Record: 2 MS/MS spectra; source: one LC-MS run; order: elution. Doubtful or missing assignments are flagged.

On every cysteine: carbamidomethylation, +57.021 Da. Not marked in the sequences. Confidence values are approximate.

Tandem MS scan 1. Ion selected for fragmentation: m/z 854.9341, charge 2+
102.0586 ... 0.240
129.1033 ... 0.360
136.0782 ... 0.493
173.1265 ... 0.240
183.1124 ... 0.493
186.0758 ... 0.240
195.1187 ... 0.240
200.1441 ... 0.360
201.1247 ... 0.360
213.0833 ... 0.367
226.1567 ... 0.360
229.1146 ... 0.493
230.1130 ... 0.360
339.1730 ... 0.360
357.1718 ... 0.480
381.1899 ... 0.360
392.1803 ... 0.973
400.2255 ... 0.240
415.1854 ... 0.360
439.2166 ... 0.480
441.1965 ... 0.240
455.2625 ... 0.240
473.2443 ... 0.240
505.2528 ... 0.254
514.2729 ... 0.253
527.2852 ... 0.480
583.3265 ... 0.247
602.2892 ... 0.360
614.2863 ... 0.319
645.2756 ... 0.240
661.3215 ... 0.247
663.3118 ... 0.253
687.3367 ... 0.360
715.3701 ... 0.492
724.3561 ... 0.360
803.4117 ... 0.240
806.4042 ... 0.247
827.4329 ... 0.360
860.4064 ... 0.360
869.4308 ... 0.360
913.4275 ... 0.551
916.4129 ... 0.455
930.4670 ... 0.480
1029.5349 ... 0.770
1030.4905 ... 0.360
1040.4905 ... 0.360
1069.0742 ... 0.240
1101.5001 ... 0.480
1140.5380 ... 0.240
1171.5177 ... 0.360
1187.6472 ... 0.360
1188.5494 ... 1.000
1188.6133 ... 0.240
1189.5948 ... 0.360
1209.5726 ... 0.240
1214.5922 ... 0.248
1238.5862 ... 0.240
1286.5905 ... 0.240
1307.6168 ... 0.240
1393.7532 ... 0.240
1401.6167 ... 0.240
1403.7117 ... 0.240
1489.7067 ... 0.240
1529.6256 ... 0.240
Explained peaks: no ion series assigned
Leading candidate: no peptide assigned

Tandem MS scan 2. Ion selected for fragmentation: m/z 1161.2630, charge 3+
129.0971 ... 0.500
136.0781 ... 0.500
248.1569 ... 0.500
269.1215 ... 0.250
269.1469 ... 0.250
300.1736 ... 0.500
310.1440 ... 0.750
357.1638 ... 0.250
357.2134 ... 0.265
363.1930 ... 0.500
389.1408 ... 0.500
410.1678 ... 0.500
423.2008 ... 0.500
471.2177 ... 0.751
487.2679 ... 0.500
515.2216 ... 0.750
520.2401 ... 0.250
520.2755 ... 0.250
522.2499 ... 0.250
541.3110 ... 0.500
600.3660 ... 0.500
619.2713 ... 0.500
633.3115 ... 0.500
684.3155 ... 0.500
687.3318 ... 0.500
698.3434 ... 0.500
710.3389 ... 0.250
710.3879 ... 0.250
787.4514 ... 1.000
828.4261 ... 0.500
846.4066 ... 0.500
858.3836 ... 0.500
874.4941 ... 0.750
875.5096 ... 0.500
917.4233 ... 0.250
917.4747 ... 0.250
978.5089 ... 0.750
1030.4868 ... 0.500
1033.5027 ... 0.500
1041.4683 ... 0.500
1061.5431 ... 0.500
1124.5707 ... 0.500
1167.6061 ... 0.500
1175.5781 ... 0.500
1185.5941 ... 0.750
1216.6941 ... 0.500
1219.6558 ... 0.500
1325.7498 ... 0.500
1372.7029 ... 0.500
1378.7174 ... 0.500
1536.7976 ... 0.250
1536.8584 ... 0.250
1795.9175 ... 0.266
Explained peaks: no ion series assigned
Leading candidate: unidentified

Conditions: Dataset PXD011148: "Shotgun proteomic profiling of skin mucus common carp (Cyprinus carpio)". The sample was sourced from Cyprinus carpio. Mucus solubilized in urea/thiourea/CHAPS lysis buffer, sonicated; 1D SDS-PAGE, silver staining, in-gel trypsin digestion; nano-LC on a 25 cm PepMap C18 column, TripleTOF 5600+ with IDA library runs and SWATH quantification. Experimental condition: material: skin mucus; treatment: Ichthyophthirius multifiliis exposure by cohabitation; time: 1 day post-exposure; group: exposed 1 day. The protease here was trypsin. MS used: TripleTOF 5600.